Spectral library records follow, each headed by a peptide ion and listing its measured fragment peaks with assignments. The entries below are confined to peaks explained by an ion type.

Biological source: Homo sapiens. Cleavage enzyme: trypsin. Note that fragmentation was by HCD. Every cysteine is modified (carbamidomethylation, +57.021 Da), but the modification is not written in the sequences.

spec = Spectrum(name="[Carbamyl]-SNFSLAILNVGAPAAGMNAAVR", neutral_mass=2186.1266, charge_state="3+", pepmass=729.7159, peakList={186.123: (4, "NV-CO internal"), 214.118: (6, "NV internal"), 227.077: (21, "b2-H2O"), 228.133: (8, "LN internal"), 240.133: (6, "APA internal"), 245.087: (15, "b2"), 271.139: (5, "NVG internal"), 272.161: (3, "SLA internal"), 327.200: (3, "LNV internal"), 341.218: (4, "ILN internal"), 342.177: (4, "NVGA internal"), 364.160: (13, "a3"), 392.155: (22, "b3"), 416.260: (3, "y4"), 461.177: (23, "b4-H2O"), 479.186: (10, "b4"), 479.248: (52, "y10^2+"), 514.768: (3, "y11^2+"), 530.303: (8, "y5"), 574.261: (22, "b5-H2O"), 592.271: (8, "b5"), 661.342: (6, "y6"), 663.307: (30, "b6"), 718.364: (34, "y7"), 776.392: (13, "b7"), 789.401: (29, "y8"), 860.438: (16, "y9"), 889.476: (4, "b8"), 957.491: (100, "y10"), 1028.528: (8, "y11"), 1085.549: (43, "y12"), 1102.588: (6, "b10"), 1184.622: (7, "y13"), 1298.659: (7, "y14")})
Est. probability: 0.99